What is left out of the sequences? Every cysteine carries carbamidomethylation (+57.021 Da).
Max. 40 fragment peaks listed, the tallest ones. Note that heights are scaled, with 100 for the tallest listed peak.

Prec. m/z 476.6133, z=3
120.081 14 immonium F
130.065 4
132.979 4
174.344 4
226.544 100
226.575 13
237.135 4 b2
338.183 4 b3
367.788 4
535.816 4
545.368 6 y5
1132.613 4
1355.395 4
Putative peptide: VHTLLGDFTLALK
Confidence: 90%
Precursor error: -0.2 ppm
Share of listed intensity explained: 17%
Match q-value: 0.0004

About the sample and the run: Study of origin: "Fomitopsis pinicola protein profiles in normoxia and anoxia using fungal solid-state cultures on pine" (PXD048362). The sample was obtained from Fomitopsis pinicola. Proteins run briefly into SDS-PAGE, excised as a single band, trypsin digested; peptides analysed by LC-MS/MS on an Orbitrap (Q-Exactive HF / Exploris 480). The protease used was trypsin. Mass spectrometer used: Orbitrap Exploris 480.